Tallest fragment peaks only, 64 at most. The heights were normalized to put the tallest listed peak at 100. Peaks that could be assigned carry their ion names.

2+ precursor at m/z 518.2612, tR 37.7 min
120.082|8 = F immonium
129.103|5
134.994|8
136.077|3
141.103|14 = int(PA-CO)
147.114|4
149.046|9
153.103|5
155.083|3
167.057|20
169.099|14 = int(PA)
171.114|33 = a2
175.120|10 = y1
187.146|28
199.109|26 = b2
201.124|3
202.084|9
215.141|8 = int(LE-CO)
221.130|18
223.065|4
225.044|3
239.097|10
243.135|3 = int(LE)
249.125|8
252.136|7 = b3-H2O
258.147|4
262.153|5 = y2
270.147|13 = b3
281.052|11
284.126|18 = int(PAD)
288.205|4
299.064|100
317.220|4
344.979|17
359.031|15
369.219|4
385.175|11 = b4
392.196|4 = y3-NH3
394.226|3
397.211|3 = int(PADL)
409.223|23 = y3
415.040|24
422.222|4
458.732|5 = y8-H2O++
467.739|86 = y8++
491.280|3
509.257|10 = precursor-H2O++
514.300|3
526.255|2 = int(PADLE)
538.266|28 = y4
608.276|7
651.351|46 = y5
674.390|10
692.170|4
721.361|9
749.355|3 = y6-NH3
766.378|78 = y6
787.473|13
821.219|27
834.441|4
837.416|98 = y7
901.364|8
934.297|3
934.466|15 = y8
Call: TPADLEFSR, 99%
PTMs: none
Calculated monoisotopic mass: 1034.5033 Da
Explained intensity: 58%
From protein: Zinc finger and SCAN domain-containing protein 18 (ZSCAN18, Q8TBC5)
Residues: 41-49
Measured neutral mass: 1034.508 Da
Order not fixed by the main ion series: none

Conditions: Taxon: Homo sapiens. Proteins were proteolysed with trypsin. Method used for fragmentation: HCD.